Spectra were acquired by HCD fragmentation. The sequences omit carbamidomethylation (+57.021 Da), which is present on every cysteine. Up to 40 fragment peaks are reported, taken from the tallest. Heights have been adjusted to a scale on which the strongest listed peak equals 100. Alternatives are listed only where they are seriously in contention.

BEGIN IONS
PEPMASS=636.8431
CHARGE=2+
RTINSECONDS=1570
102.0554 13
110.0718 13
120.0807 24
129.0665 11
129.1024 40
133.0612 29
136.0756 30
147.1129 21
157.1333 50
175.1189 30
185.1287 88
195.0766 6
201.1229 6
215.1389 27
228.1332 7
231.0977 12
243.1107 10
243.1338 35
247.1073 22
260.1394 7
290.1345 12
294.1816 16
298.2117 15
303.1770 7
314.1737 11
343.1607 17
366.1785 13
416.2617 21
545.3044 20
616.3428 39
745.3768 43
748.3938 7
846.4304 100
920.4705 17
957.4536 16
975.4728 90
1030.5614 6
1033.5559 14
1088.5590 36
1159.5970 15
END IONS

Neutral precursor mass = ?
1271.672 Da, from (m/z − 1.00728) × 2.

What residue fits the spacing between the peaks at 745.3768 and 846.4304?
The gap amounts to 101.0536; the matching residue is threonine (T) at residue mass 101.0477.

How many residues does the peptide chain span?
The peptide is 11 residues long.

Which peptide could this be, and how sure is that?
LAIETEAELQR
How sure: near certain

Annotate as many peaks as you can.
846.4304	y7
975.4728	y8
185.1287	b2
157.1333	a2
745.3768	y6
616.3428	y5
1088.5590	y9
243.1338	internal IE
175.1189	y1
215.1389	internal IE-CO
416.2617	y3
545.3044	y4
298.2117	b3
1159.5970	y10
102.0554	E immonium
231.0977	internal ET
314.1737	internal AIE
303.1770	y2